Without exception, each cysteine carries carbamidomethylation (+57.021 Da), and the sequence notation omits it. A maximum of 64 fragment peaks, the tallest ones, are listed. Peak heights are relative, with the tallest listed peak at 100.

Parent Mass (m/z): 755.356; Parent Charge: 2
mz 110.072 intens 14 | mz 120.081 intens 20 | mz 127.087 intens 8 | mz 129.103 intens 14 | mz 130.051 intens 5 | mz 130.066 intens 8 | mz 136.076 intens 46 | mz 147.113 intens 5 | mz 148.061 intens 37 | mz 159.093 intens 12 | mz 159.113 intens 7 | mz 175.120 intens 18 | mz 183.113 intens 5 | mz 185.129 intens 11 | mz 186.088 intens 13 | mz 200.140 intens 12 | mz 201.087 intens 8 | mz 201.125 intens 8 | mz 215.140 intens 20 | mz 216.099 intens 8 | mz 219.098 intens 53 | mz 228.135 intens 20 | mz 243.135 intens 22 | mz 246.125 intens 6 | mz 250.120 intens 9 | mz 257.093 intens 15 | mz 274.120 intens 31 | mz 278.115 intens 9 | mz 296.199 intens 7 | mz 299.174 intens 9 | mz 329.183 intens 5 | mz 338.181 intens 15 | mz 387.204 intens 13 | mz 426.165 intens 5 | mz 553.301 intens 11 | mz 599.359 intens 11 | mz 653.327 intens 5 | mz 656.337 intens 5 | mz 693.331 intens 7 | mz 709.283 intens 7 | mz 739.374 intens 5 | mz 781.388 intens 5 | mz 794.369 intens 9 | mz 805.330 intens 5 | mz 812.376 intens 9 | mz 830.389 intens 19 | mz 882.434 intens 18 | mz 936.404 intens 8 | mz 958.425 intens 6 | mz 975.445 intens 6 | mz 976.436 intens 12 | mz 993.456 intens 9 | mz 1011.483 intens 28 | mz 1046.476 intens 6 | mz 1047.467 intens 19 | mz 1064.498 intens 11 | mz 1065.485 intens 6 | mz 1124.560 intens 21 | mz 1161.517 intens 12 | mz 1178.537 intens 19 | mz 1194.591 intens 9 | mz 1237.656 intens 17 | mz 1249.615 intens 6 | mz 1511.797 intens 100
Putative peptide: ELINTSGDYANIAE
Estimated confidence: 0.50
Lower-ranked matches: EIINTSGDYANIAE - 0.50
Fragment assignments (best match):
mz 110.072 intens 14 [?] | mz 120.081 intens 20 [?] | mz 127.087 intens 8 [?] | mz 129.103 intens 14 [?] | mz 130.051 intens 5 [y1-H2O] | mz 130.066 intens 8 [?] | mz 136.076 intens 46 [Y immonium] | mz 147.113 intens 5 [?] | mz 148.061 intens 37 [y1] | mz 159.093 intens 12 [?] | mz 159.113 intens 7 [?] | mz 175.120 intens 18 [?] | mz 183.113 intens 5 [?] | mz 185.129 intens 11 [?] | mz 186.088 intens 13 [?] | mz 200.140 intens 12 [?] | mz 201.087 intens 8 [y2-H2O] | mz 201.125 intens 8 [?] | mz 215.140 intens 20 [a2] | mz 216.099 intens 8 [?] | mz 219.098 intens 53 [y2] | mz 228.135 intens 20 [?] | mz 243.135 intens 22 [b2] | mz 246.125 intens 6 [?] | mz 250.120 intens 9 [?] | mz 257.093 intens 15 [?] | mz 274.120 intens 31 [?] | mz 278.115 intens 9 [?] | mz 296.199 intens 7 [?] | mz 299.174 intens 9 [internal ANI] | mz 329.183 intens 5 [internal INT] | mz 338.181 intens 15 [?] | mz 387.204 intens 13 [?] | mz 426.165 intens 5 [?] | mz 553.301 intens 11 [b5-H2O] | mz 599.359 intens 11 [?] | mz 653.327 intens 5 [?] | mz 656.337 intens 5 [?] | mz 693.331 intens 7 [?] | mz 709.283 intens 7 [?] | mz 739.374 intens 5 [?] | mz 781.388 intens 5 [?] | mz 794.369 intens 9 [?] | mz 805.330 intens 5 [?] | mz 812.376 intens 9 [b8-H2O] | mz 830.389 intens 19 [b8] | mz 882.434 intens 18 [?] | mz 936.404 intens 8 [?] | mz 958.425 intens 6 [?] | mz 975.445 intens 6 [b9-H2O] | mz 976.436 intens 12 [b9-NH3] | mz 993.456 intens 9 [b9] | mz 1011.483 intens 28 [?] | mz 1046.476 intens 6 [b10-H2O] | mz 1047.467 intens 19 [b10-NH3] | mz 1064.498 intens 11 [b10] | mz 1065.485 intens 6 [?] | mz 1124.560 intens 21 [?] | mz 1161.517 intens 12 [b11-NH3] | mz 1178.537 intens 19 [b11] | mz 1194.591 intens 9 [?] | mz 1237.656 intens 17 [?] | mz 1249.615 intens 6 [?] | mz 1511.797 intens 100 [?]

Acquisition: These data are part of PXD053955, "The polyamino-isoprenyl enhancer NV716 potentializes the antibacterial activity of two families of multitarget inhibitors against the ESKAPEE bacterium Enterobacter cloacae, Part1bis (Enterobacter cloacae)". The sample was prepared from Enterobacter cloacae. Conditions of this sample: strain: ATCC 23355; material: cell lysate; extract: streptavidin enrichment of click-labelled proteins. The sample was digested using trypsin. For these measurements the instrument was Q Exactive Plus. Charge deconvolution was applied to those fragments whose charge was readable.